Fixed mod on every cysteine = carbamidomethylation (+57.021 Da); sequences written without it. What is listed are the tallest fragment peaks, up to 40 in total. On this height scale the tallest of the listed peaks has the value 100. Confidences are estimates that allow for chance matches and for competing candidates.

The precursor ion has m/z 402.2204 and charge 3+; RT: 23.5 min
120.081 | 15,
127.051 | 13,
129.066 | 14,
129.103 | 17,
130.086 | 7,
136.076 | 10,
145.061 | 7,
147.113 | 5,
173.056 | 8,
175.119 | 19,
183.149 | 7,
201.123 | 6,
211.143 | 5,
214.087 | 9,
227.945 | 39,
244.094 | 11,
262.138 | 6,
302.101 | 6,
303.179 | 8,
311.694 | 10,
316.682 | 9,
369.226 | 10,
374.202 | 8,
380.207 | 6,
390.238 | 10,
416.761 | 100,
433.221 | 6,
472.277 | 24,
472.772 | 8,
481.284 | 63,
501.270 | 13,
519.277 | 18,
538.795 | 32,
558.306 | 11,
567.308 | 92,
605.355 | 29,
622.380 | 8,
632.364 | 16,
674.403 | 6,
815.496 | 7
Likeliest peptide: AGDEPLPRPPR, 99%
Modified residues: none
Theoretical neutral mass: 1203.6360 Da
Intensity explained: 69%
Cleavages seen: 7 of 10
Protein: SHC-transforming protein 3 (Shc3, Q61120)
Residues: 9-19
Protein's organism: Mus musculus
Observed mass: 1203.639 Da
Order taken from the database: P5-L6, P7-R8
Marked peaks: 129.07 is b2 | 145.06 is int(GD-CO) | 173.06 is int(GD) | 175.12 is y1 | 183.15 is int(PL-CO) | 211.14 is int(PL) | 244.09 is b3 | 302.10 is int(GDE) | 303.18 is y5-NH3++ | 311.69 is y5++ | 369.23 is y3 | 416.76 is y7++ | 472.28 is y8-H2O++ | 472.77 is y8-NH3++ | 481.28 is y8++ | 538.80 is y9++ | 558.31 is y10-H2O++ | 567.31 is y10++ | 605.36 is y5-NH3 | 622.38 is y5 | 815.50 is y7-NH3

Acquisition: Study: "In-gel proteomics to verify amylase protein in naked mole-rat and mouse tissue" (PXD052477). The study's record names Mus musculus and Heterocephalus glaber. Tissue homogenized in RIPA, SDS-PAGE, gel bands (22-65 kDa) excised, reduced, alkylated, trypsin digested, StageTip cleanup; nanoLC C18 on Orbitrap Exploris 480 with FAIMS (-40/-60 V), DDA top 12. Sample details: extract: in-gel tryptic digest. The peptides result from digestion with trypsin. MS/MS on Orbitrap Exploris 480, fragmentation by HCD.